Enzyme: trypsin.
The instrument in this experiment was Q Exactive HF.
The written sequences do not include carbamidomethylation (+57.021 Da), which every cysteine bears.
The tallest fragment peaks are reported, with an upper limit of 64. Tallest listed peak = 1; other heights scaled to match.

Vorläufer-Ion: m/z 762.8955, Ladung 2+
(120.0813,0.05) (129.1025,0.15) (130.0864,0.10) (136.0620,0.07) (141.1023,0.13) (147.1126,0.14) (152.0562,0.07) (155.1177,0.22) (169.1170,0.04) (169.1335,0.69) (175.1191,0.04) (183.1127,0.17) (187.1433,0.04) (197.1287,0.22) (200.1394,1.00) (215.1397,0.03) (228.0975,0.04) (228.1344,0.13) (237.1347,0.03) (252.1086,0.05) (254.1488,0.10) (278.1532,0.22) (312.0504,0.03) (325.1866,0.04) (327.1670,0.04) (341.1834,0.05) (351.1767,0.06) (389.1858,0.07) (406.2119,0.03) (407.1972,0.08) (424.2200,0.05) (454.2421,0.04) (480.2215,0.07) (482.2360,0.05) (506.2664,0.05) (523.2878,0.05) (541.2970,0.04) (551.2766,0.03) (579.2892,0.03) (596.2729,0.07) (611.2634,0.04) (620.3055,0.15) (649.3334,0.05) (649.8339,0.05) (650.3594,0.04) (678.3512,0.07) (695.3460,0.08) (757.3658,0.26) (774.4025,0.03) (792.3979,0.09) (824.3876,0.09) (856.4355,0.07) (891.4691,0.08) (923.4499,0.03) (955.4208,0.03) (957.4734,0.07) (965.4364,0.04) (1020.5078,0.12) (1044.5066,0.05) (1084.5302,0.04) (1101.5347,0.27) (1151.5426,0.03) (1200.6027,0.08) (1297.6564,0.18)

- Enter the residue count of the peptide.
  Residue count: 14.

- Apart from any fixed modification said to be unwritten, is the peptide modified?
  No, there is none to report.

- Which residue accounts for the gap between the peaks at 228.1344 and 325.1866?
  Spacing 97.0522 -> proline (P), residue mass 97.0528.

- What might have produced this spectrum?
  NIPVGSTVHNVEMK - very strong

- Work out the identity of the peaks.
  y1-H2O	129.10
y1-NH3	130.09
y1	147.11
internal-PV-CO	169.13
internal-PV	197.13
a2	200.14
b2	228.13
internal-VH	237.13
internal-HN	252.11
internal-PVG	254.15
y2	278.15
b3	325.19
internal-PVGS	341.18
internal-VHN	351.18
y3-H2O	389.19
y3	407.20
internal-HNVE	480.22
y4	506.27
internal-PVGSTV	541.30
y10++	551.28
y5	620.31
y12++	649.33
y12++ isotope	649.83
y6	757.37
y7	856.44
y8	957.47
y9	1044.51
y10	1101.53
y11	1200.60
y12	1297.66

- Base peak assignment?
  m/z 200.1394 is due to a2, that is, the first 2 residues (NI), charge 1+, minus CO.

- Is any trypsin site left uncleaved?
  The peptide contains none.

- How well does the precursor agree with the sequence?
  Calc. m/z 762.8956, error -0.1 ppm.

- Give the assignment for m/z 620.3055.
  m/z 620.3055 is labelled y5, which refers to the last 5 residues (NVEMK), charge 1+.